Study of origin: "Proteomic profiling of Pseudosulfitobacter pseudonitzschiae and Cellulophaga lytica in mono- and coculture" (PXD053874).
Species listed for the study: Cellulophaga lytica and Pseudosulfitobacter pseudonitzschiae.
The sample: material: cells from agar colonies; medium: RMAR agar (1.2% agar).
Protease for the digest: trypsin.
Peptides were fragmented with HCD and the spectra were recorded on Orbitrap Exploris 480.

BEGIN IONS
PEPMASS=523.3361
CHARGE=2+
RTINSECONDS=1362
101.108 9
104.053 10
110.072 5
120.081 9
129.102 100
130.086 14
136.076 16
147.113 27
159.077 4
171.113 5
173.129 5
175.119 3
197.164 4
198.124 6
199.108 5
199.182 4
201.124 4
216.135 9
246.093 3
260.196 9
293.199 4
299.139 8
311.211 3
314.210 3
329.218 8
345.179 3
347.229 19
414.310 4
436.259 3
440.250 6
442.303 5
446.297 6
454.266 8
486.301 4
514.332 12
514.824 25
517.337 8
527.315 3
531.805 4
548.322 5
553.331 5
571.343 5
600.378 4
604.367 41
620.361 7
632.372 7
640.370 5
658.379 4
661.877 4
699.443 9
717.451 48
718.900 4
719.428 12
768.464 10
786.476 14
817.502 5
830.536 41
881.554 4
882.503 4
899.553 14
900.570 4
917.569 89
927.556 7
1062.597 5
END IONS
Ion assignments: 101.108 a1+; 129.102 y1-H2O+; 130.086 y1-NH3+; 147.113 y1+; 159.077 int SA; 171.113 int AV; 173.129 int SI-CO; 198.124 b2-H2O+; 199.108 b2-NH3+; 201.124 int SI; 216.135 b2+; 260.196 y2+; 311.211 b3-H2O+; 314.210 int SII; 329.218 b3+; 345.179 int SAVS; 347.229 y3+; 414.310 a4+; 442.303 b4+; 446.297 y4+; 514.332 prec-H2O++; 514.824 prec-NH3++; 517.337 y5+; 600.378 b6+; 604.367 y6+; 699.443 b7+; 717.451 y7+; 768.464 b8-H2O+; 786.476 b8+; 830.536 y8+; 881.554 b9-H2O+; 899.553 b9+; 917.569 y9+
What it could be:
#1 KSIISAVSIK, probability 0.99
Mass error: +3.2 ppm; Matched intensity: 76%; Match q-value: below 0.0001; Protein match: DNA topoisomerase (ATP-hydrolyzing) (Celly_2985, F0RCS0)